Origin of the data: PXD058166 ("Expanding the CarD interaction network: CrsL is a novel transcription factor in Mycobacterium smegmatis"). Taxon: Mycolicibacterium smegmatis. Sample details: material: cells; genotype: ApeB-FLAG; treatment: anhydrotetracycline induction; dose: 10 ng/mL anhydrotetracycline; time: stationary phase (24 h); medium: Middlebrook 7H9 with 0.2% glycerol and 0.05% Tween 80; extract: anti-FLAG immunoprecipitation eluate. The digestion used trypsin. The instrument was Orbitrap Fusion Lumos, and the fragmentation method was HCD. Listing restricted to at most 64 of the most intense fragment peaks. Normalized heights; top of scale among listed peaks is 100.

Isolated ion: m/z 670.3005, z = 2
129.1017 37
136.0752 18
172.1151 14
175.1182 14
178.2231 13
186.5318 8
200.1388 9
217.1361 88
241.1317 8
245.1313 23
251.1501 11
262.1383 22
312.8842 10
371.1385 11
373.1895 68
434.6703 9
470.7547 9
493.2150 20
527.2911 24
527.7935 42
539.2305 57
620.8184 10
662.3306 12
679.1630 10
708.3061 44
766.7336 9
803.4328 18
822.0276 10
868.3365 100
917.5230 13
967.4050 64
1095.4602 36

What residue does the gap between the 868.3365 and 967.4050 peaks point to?
Spacing 99.0685 -> valine (V), residue mass 99.0684.

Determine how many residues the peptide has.
It contains 11 residues.

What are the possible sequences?
MIQVC[+57.0215]SQC[+57.0215]GTR (prob. 99%)

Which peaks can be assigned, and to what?
175.12 [y_1]; 493.22 [y_4]; 708.31 [y_6]; 868.34 [y_7]; 434.67 [y_7^2]; 967.41 [y_8]; 1095.46 [y_9]; 245.13 [b_2]; 373.19 [b_3]; 539.23 [y_9-18^2]; 217.14 [a_2]